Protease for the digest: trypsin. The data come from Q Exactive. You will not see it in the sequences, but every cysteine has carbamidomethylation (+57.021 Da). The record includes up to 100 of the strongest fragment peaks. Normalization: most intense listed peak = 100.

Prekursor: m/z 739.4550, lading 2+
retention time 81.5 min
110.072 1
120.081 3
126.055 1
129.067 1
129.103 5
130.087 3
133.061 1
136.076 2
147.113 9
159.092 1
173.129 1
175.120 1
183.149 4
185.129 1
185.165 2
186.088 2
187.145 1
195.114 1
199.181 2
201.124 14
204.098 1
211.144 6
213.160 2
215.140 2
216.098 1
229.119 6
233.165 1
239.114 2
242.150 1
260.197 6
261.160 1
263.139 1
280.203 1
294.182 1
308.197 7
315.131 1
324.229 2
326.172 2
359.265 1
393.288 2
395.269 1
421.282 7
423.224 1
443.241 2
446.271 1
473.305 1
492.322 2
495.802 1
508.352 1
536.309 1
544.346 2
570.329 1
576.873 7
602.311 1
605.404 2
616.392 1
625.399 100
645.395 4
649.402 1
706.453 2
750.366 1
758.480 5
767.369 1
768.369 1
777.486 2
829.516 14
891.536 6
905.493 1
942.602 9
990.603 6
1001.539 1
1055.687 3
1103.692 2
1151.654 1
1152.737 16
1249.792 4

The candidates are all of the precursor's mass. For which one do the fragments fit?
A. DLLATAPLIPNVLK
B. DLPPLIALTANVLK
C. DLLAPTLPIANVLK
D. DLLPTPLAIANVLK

DLPPLIALTANVLK, candidate B. b and y ion matches: 7 for A, 18 for B, 8 for C and 9 for D.

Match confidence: 0.99
Ions assigned: 129.103: y1-H2O+, 130.087: y1-NH3+, 147.113: y1+, 183.149: LP-CO internal, 185.129: IA internal, 185.165: VL-CO internal, 186.088: AN internal, 187.145: LT-CO internal, 195.114: PP internal, 201.124: a2+, 211.144: LP internal, 213.160: VL internal, 215.140: LT internal, 229.119: b2+, 260.197: y2+, 308.197: LPP internal, 324.229: PLI internal, 326.172: b3+, 359.265: y3+, 395.269: PLIA internal, 421.282: LPPL internal, 423.224: b4+, 473.305: y4+, 492.322: PPLIA internal, 508.352: PLIAL internal, 536.309: b5+, 544.346: y5+, 576.873: y11++, 605.404: PPLIAL internal, 616.392: y12-H2O++, 625.399: y12++, 645.395: y6+, 758.480: y7+, 829.516: y8+, 942.602: y9+, 1055.687: y10+, 1152.737: y11+, 1249.792: y12+